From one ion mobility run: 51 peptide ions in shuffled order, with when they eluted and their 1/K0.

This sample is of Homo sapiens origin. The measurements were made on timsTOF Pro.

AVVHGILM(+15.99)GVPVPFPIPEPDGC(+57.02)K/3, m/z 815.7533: 89.5 min, 1/K0 0.922
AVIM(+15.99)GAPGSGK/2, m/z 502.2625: 23.0 min, 1/K0 0.811
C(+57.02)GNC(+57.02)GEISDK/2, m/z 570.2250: 12.1 min, 1/K0 0.853
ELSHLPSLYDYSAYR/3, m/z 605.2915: 63.9 min, 1/K0 0.871
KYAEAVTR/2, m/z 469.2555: 9.8 min, 1/K0 0.809
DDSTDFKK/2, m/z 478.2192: 7.4 min, 1/K0 0.788
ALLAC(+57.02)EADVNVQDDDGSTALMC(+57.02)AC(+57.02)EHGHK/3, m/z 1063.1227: 57.0 min, 1/K0 1.154
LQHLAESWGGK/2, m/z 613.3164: 31.9 min, 1/K0 0.917
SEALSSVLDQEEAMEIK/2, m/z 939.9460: 71.9 min, 1/K0 1.148
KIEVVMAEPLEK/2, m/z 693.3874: 48.3 min, 1/K0 0.986
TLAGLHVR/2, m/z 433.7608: 26.8 min, 1/K0 0.810
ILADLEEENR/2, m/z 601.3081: 41.3 min, 1/K0 0.915
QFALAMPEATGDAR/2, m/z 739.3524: 59.3 min, 1/K0 1.002
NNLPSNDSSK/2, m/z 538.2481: 9.9 min, 1/K0 0.840
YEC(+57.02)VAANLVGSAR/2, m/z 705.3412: 47.9 min, 1/K0 0.979
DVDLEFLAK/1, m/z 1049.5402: 69.9 min, 1/K0 1.287
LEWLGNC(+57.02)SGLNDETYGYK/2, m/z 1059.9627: 68.4 min, 1/K0 1.181
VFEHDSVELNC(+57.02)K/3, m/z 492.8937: 35.2 min, 1/K0 0.773
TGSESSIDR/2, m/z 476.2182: 6.5 min, 1/K0 0.792
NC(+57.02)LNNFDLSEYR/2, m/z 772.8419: 58.5 min, 1/K0 1.019
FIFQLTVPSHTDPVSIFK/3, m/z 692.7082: 91.2 min, 1/K0 0.889
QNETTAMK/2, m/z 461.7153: 1.7 min, 1/K0 0.798
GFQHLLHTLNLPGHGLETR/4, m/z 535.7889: 58.3 min, 1/K0 0.875
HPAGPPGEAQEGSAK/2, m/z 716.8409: 14.6 min, 1/K0 0.957
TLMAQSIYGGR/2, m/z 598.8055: 45.1 min, 1/K0 0.918
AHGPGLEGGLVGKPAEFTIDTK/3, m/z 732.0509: 55.2 min, 1/K0 0.919
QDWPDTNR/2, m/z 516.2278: 27.1 min, 1/K0 0.828
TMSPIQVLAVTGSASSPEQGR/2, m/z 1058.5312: 72.6 min, 1/K0 1.191
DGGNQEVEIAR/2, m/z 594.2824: 29.0 min, 1/K0 0.884
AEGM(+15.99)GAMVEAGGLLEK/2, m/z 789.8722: 54.1 min, 1/K0 1.029
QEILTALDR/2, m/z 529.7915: 50.4 min, 1/K0 0.874
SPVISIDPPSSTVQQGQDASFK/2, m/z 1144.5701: 62.4 min, 1/K0 1.250
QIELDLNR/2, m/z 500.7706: 38.8 min, 1/K0 0.813
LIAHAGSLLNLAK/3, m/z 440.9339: 53.4 min, 1/K0 0.801
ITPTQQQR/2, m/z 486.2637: 9.4 min, 1/K0 0.803
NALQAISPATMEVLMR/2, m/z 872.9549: 86.0 min, 1/K0 1.088
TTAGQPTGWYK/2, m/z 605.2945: 33.6 min, 1/K0 0.881
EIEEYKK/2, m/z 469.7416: 6.6 min, 1/K0 0.804
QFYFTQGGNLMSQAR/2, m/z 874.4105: 63.2 min, 1/K0 1.104
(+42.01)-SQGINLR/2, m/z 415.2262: 24.2 min, 1/K0 0.780
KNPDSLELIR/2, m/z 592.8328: 38.4 min, 1/K0 0.904
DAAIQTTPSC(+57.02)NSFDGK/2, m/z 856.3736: 40.9 min, 1/K0 1.049
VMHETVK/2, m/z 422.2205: 0.3 min, 1/K0 0.795
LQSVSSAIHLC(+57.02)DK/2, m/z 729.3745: 42.2 min, 1/K0 1.030
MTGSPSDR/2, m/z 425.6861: 1.7 min, 1/K0 0.768
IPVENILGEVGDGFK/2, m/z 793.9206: 84.8 min, 1/K0 1.039
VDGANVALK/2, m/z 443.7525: 28.5 min, 1/K0 0.797
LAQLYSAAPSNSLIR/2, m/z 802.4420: 59.6 min, 1/K0 1.056
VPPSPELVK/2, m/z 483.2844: 50.8 min, 1/K0 0.877
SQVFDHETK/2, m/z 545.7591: 15.1 min, 1/K0 0.883
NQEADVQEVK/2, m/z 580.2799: 21.1 min, 1/K0 0.880